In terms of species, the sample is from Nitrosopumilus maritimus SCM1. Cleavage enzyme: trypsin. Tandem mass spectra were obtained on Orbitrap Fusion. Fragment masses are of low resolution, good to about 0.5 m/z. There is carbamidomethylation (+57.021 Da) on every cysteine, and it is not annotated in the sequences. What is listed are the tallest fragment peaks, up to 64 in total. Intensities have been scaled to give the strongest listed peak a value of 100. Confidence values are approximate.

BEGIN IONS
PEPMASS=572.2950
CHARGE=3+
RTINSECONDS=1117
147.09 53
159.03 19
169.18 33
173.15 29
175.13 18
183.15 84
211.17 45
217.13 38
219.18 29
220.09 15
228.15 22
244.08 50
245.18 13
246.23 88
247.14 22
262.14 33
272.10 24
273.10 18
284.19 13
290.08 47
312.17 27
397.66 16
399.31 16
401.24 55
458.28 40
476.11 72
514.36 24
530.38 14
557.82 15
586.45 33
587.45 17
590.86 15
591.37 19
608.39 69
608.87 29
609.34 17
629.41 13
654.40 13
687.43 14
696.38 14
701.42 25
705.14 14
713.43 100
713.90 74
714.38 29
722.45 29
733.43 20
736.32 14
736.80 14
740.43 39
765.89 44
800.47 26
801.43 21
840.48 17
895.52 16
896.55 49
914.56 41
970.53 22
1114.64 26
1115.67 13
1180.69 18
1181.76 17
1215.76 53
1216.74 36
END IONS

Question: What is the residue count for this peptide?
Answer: It contains 15 residues.

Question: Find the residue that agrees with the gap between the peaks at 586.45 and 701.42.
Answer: Peak-to-peak difference 114.97; matches aspartate (D), residue mass 115.03.

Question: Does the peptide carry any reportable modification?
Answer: Modifications to report: none.

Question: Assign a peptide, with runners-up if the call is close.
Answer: {"ECPITSINVDKPDVK": 0.99}

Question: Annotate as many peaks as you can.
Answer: {"147.09": "y1+", "228.15": "y2-H2O+", "246.23": "y2+", "262.14": "a2+", "272.10": "b2-H2O+", "290.08": "b2+", "458.28": "y4+", "476.11": "y13+++", "514.36": "y9++", "557.82": "y10++", "586.45": "y5+", "587.45": "y5+ M+1", "608.39": "y11++", "629.41": "b11++", "701.42": "y6+", "713.43": "y13++", "800.47": "y7+", "914.56": "y8+", "1114.64": "y10+", "1115.67": "y10+ M+1", "1215.76": "y11+", "1216.74": "y11+ M+1"}

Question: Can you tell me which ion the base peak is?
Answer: The signal at m/z 713.43 corresponds to y13++, namely the last 13 residues (PITSINVDKPDVK), charge 2+.